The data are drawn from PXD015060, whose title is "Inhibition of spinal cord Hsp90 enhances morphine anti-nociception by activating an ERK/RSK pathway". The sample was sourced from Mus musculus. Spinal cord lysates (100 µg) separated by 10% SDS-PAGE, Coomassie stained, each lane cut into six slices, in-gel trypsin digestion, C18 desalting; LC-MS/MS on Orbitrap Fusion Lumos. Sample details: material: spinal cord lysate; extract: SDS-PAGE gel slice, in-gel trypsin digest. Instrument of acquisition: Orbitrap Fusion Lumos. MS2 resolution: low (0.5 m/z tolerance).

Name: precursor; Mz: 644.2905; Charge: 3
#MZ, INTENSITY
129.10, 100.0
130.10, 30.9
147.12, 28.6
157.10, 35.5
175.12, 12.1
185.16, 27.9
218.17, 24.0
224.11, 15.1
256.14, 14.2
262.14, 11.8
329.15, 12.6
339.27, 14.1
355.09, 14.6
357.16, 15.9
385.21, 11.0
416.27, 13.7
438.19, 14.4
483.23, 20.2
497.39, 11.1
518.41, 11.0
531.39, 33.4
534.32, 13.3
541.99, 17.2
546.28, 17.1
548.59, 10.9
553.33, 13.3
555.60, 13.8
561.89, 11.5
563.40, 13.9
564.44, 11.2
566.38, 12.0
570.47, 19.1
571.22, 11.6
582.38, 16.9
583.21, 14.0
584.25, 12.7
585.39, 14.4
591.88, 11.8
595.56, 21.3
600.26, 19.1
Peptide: SPATVKS[Phospho]PGEAKS[Phospho]PSEAK
Est. probability: 0.65
Not ruled out: SPAT[Phospho]VKSPGEAKS[Phospho]PSEAK 0.20; S[Phospho]PATVKSPGEAKS[Phospho]PSEAK 0.05
Marked peaks, assuming the first:
y1-H2O: 129.10
y1: 147.12
a2: 157.10
b2: 185.16
y2: 218.17
b3: 256.14
y3-H2O or a4: 329.15
b4: 357.16
y4-H2O: 416.27
y5: 531.39
b11++: 553.33
b6-H2O: 566.38
y6-H3PO4: 600.26